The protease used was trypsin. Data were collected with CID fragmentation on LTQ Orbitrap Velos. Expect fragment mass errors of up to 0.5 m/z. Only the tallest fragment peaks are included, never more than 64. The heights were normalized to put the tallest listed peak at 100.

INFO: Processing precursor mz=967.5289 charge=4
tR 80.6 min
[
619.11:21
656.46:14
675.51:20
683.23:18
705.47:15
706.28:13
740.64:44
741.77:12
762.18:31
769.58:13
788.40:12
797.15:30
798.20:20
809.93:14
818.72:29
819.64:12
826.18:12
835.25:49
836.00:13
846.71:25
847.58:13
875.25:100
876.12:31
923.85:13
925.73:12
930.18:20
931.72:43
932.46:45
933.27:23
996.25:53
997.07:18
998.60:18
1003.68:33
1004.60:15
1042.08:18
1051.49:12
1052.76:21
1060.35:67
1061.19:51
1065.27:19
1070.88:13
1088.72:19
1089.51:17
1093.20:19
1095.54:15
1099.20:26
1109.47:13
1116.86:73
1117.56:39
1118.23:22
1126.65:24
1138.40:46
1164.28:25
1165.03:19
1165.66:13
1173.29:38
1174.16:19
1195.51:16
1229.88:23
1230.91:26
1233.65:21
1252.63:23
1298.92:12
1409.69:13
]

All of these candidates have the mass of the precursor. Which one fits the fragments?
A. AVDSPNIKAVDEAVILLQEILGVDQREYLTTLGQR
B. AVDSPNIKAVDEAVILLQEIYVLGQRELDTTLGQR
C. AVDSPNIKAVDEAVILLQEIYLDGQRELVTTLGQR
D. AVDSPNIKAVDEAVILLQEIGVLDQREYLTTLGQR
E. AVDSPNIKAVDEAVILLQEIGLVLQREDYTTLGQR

Choice D, AVDSPNIKAVDEAVILLQEIGVLDQREYLTTLGQR. Matched b and y ions: 23 for A, 17 for B, 17 for C, 27 for D and 20 for E.

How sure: firm, 99%
Fragment ions:
  875.25 b17++
  1116.86 y19++
  1060.35 y18++ or b20++
  996.25 y17++
  1138.40 b22++
  740.64 y12++
  931.72 y16++
  1173.29 y20++
  1003.68 b19++
  762.18 b15++
  818.72 b16++
  1229.88 y21++
  675.51 y6
  930.18 b18-H2O++ or b26+++
  1088.72 b21++
  1095.54 y29+++
  705.47 b14++
  1409.69 b14
  788.40 y7